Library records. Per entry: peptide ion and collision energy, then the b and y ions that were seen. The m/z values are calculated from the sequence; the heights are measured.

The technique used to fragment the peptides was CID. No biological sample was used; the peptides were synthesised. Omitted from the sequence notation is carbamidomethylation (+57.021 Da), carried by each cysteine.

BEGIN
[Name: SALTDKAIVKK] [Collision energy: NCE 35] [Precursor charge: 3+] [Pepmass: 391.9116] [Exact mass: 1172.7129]
# mass/charge;rel_int %;Annotation
902.567;1;y8
899.520;1;b9
801.519;1;y7
800.451;1;b8
687.367;3;b7
686.492;1;y6
616.330;1;b6
558.397;2;y5
543.848;10;y10²⁺
514.311;1;b10²⁺
508.329;100;y9²⁺
488.235;3;b5
487.360;3;y4
451.787;23;y8²⁺
450.263;1;b9²⁺
401.263;2;y7²⁺
400.729;1;b8²⁺
374.276;7;y3
373.208;1;b4
344.187;5;b7²⁺
343.750;5;y6²⁺
279.702;2;y5²⁺
275.208;1;y2
272.160;3;b3
244.184;2;y4²⁺
187.642;1;y3²⁺
159.076;13;b2
147.113;2;y1
END

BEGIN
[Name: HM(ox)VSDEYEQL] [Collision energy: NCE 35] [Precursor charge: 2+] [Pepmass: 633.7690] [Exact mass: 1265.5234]
# mass/charge;rel_int %;Annotation
1135.436;7;b9
1129.472;1;y9
1007.378;45;b8
982.436;1;y8
883.368;2;y7
878.335;48;b7
796.336;1;y6
715.272;32;b6
681.309;1;y5
586.229;4;b5
568.222;82;b9²⁺
552.266;9;y4
504.192;100;b8²⁺
471.202;4;b4
439.671;13;b7²⁺
389.203;5;y3
384.170;4;b3
358.139;1;b6²⁺
285.102;1;b2
260.160;12;y2
END

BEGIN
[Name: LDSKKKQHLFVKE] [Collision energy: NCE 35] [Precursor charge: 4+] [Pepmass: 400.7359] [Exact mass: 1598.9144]
# mass/charge;rel_int %;Annotation
965.553;1;b8
900.494;1;y7
772.435;1;y6
686.409;1;y11²⁺
662.890;3;b11²⁺
635.376;1;y5
613.356;2;b10²⁺
578.846;2;y9²⁺
572.340;1;b5
539.822;1;b9²⁺
522.292;6;y4
514.798;1;y8²⁺
496.284;100;y12³⁺
483.280;12;b8²⁺
457.942;56;y11³⁺
450.751;1;y7²⁺
444.245;1;b4
442.263;1;b11³⁺
428.931;1;y10³⁺
414.751;1;b7²⁺
409.240;1;b10³⁺
386.721;2;y6²⁺
386.233;2;y9³⁺
375.224;3;y3
360.217;8;b9³⁺
350.721;3;b6²⁺
343.534;1;y8³⁺
322.522;1;b8³⁺
318.192;5;y5²⁺
316.150;1;b3
300.836;1;y7³⁺
286.674;1;b5²⁺
276.836;1;b7³⁺
276.155;1;y2
258.150;1;y6³⁺
234.150;1;b6³⁺
229.118;4;b2
148.060;2;y1
END

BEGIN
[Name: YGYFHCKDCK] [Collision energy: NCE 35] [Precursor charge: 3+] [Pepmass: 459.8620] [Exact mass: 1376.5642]
# mass/charge;rel_int %;Annotation
1071.435;1;b8
994.423;1;y7
956.408;1;b7
847.355;1;y6
828.313;1;b6
710.296;2;y5
668.283;2;b5
616.237;1;b9²⁺
607.758;100;y9²⁺
579.247;53;y8²⁺
550.265;1;y4
536.221;23;b8²⁺
531.224;1;b4
497.715;11;y7²⁺
478.708;1;b7²⁺
424.181;7;y6²⁺
422.170;2;y3
414.660;1;b6²⁺
384.155;3;b3
355.652;4;y5²⁺
334.645;1;b5²⁺
307.143;27;y2
275.636;1;y4²⁺
221.092;7;b2
211.589;1;y3²⁺
147.113;1;y1
END

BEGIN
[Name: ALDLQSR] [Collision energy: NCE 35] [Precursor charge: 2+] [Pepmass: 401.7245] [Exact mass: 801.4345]
# mass/charge;rel_int %;Annotation
731.405;1;y6
628.330;1;b6
618.321;100;y5
541.298;10;b5
503.294;17;y4
413.239;6;b4
390.210;19;y3
366.206;5;y6²⁺
309.664;3;y5²⁺
300.155;18;b3
262.151;13;y2
252.150;1;y4²⁺
185.128;35;b2
175.119;3;y1
END

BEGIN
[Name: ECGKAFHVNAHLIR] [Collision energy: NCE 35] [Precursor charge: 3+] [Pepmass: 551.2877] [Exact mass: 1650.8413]
# mass/charge;rel_int %;Annotation
1251.569;1;b11
1177.659;1;y10
1114.510;1;b10
1106.622;1;y9
1043.473;1;b9
959.553;1;y8
929.430;1;b8
830.361;7;b7
822.494;25;y7
761.907;2;y13²⁺
739.372;8;b13²⁺
723.426;100;y6
693.302;2;b6
682.830;49;b12²⁺
681.891;48;y12²⁺
653.381;10;y11²⁺
626.288;5;b11²⁺
609.383;29;y5
589.333;45;y10²⁺
557.759;1;b10²⁺
553.815;9;y9²⁺
538.346;33;y4
522.240;8;b9²⁺
480.280;33;y8²⁺
475.197;2;b4
465.219;7;b8²⁺
415.684;2;b7²⁺
411.751;64;y7²⁺
401.287;18;y3
362.217;14;y6²⁺
347.155;1;b6²⁺
347.102;1;b3
305.195;5;y5²⁺
290.081;4;b2
288.203;8;y2
269.677;12;y4²⁺
238.102;2;b4²⁺
201.147;1;y3²⁺
175.119;10;y1
END

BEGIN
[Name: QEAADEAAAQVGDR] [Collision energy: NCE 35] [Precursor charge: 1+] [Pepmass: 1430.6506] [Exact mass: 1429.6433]
# mass/charge;rel_int %;Annotation
1302.592;2;y13
1256.539;13;b13
1173.549;40;y12
1141.512;1;b12
1102.512;3;y11
1084.491;3;b11
1031.475;5;y10
985.422;2;b10
916.448;100;y9
857.364;2;b9
787.406;21;y8
786.326;1;b8
716.369;2;y7
715.289;1;b7
645.331;3;y6
644.252;1;b6
574.294;1;y5
515.210;1;b5
446.236;1;y4
400.183;1;b4
END